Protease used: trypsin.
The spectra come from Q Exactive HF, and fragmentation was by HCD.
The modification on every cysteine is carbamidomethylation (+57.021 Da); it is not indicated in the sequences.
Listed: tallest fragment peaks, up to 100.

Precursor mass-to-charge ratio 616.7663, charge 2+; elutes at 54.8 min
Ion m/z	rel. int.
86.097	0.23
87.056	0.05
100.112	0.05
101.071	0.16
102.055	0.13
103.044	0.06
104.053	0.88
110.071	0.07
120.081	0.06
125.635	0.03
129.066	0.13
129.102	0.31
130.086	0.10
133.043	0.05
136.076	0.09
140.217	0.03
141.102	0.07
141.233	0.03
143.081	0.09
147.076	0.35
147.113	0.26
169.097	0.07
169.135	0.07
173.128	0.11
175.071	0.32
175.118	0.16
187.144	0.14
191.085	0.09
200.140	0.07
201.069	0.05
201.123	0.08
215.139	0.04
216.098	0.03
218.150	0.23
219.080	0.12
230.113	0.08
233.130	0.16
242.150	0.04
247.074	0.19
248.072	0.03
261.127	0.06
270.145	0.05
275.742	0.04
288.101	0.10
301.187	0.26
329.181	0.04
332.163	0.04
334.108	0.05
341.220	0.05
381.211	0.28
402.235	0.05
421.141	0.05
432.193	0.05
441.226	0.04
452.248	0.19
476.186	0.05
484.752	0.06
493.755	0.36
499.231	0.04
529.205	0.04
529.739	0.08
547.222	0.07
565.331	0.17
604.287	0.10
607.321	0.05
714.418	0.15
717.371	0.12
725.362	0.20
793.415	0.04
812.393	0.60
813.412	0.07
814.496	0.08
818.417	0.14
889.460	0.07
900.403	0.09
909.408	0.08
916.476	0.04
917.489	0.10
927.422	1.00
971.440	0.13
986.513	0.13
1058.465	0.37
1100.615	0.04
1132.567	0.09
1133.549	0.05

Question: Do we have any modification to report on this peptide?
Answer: The answer is no.

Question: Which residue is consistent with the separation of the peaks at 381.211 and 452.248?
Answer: Difference 71.037, in line with alanine (A) (residue mass 71.037).

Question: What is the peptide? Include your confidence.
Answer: SSMDSCLAYAK
ID confidence: confident

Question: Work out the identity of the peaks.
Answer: 86.097: immonium L/I, 104.053: immonium M, 129.102: y1-H2O, 130.086: y1-NH3, 133.043: immonium C(cam), 136.076: immonium Y, 147.076: a2, 147.113: y1, 175.071: b2, 191.085: int(SM-CO), 200.140: y2-H2O, 201.069: int(SM-H2O), 201.123: y2-NH3, 218.150: y2, 219.080: int(SM), 247.074: int(MD), 248.072: int(SC), 288.101: b3-H2O, 334.108: int(SMD), 381.211: y3, 421.141: b4, 432.193: int(SCLA), 452.248: y4, 529.739: y9^2+, 565.331: y5, 725.362: y6, 812.393: y7, 909.408: y8-H2O, 927.422: y8, 1058.465: y9

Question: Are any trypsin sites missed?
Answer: No.